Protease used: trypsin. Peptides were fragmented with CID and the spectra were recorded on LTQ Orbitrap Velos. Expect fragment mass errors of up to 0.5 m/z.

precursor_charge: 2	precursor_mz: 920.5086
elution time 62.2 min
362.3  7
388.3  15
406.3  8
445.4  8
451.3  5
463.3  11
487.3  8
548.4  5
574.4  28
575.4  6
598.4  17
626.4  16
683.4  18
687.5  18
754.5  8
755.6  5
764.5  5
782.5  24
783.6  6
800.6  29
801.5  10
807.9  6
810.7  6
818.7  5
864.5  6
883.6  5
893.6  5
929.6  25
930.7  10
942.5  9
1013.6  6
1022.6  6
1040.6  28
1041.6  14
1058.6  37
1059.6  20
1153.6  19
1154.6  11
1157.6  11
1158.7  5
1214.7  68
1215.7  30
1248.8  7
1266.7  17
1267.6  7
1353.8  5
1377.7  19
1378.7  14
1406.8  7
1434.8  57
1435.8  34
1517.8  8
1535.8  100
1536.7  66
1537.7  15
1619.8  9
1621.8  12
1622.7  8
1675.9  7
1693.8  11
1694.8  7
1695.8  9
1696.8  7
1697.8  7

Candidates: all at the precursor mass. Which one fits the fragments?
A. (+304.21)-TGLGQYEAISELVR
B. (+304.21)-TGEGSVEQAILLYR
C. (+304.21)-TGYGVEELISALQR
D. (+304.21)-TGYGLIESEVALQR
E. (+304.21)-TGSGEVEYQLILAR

Answer: C, (+304.21)-TGYGVEELISALQR.

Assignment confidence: confident, 99%
Ion assignments: 406.3 b1 | 445.4 b2-18 | 463.3 b2 | 487.3 y4 | 574.4 y5 | 575.4 y5 M+1 | 598.4 a3 | 626.4 b3 | 683.4 b4 | 687.5 y6 | 754.5 a5 | 764.5 b5-18 | 782.5 b5 or y7-18 | 800.6 y7 | 801.5 y7 M+1 | 883.6 a6 | 893.6 b6-18 | 929.6 y8 | 930.7 y8 M+1 | 1022.6 b7-18 | 1040.6 b7 | 1058.6 y9 | 1059.6 y9 M+1 | 1153.6 b8 | 1154.6 b8 M+1 | 1157.6 y10 | 1158.7 y10 M+1 | 1214.7 y11 | 1215.7 y11 M+1 | 1248.8 b9-18 | 1266.7 b9 | 1267.6 b9 M+1 | 1353.8 b10 | 1377.7 y12 | 1378.7 y12 M+1 | 1406.8 b11-18 | 1434.8 y13 | 1435.8 y13 M+1